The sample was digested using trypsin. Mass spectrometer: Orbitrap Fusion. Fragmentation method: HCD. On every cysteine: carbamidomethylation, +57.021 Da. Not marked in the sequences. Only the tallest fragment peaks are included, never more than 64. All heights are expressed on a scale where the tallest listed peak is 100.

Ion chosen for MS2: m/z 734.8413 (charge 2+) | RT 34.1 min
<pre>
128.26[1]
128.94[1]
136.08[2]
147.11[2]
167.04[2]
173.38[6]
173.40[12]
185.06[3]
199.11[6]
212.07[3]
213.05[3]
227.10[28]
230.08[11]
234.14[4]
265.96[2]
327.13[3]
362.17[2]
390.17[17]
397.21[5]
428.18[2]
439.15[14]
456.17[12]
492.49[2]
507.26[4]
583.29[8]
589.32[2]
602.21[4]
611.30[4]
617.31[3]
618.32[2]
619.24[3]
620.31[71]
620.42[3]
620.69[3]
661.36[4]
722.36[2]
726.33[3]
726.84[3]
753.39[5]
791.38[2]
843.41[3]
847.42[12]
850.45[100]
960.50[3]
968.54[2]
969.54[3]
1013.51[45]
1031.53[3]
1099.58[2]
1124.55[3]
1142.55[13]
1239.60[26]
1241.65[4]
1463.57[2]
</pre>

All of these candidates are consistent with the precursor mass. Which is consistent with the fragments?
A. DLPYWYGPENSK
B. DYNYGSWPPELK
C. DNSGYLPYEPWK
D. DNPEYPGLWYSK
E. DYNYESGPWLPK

DNPEYPGLWYSK, option D. Count the b and y ions that match: 2 for A, 1 for B, 5 for C, 14 for D and 1 for E.

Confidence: 0.99
Ion assignments: 136.08: imm(Y), 147.11: y1, 199.11: internal PE-CO, 212.07: b2-H2O, 213.05: b2-NH3, 227.10: internal PE, 230.08: b2, 234.14: y2, 327.13: b3, 390.17: internal PEY, 397.21: y3, 428.18: a4, 439.15: b4-NH3, 456.17: b4, 583.29: y4, 602.21: b5-NH3, 611.30: y10-H2O^2+, 617.31: internal PGLWY, 619.24: b5, 620.31: y10^2+, 726.33: precursor-NH3^2+, 753.39: y6, 850.45: y7, 1013.51: y8, 1124.55: y9-H2O, 1142.55: y9, 1239.60: y10